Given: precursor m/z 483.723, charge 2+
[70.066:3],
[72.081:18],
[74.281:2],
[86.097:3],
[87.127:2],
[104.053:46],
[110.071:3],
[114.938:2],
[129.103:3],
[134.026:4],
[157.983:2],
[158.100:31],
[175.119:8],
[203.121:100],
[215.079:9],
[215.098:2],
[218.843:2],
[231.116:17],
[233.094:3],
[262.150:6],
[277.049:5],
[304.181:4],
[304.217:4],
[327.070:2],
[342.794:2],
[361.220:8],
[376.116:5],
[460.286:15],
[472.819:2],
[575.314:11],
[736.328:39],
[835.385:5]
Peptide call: MVC[+58.0055]DVVSR, 0.99
PTMs: carboxymethylation on C3
Formula: C38H67N11O14S2
Matched intensity: 77%
Backbone bonds with an ion: 7 of 7
Measured neutral mass: 965.431 Da
Residues whose order the peaks leave open: none
Fragment ions:
[70.066:3] = ?,
[72.081:18] = imm V,
[74.281:2] = ?,
[86.097:3] = ?,
[87.127:2] = ?,
[104.053:46] = imm M,
[110.071:3] = ?,
[114.938:2] = ?,
[129.103:3] = ?,
[134.026:4] = ?,
[157.983:2] = ?,
[158.100:31] = ?,
[175.119:8] = y1,
[203.121:100] = a2,
[215.079:9] = ?,
[215.098:2] = ?,
[218.843:2] = ?,
[231.116:17] = b2,
[233.094:3] = ?,
[262.150:6] = y2,
[277.049:5] = C[+58.0055]D internal,
[304.181:4] = ?,
[304.217:4] = ?,
[327.070:2] = ?,
[342.794:2] = ?,
[361.220:8] = y3,
[376.116:5] = VC[+58.0055]D internal,
[460.286:15] = y4,
[472.819:2] = ?,
[575.314:11] = y5,
[736.328:39] = y6,
[835.385:5] = y7

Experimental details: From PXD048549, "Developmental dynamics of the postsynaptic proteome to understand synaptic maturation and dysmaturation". The study covers Callithrix jacchus and Mus musculus. Digestion of the proteins employed trypsin. Which instrument and fragmentation? Q Exactive HF-X and HCD.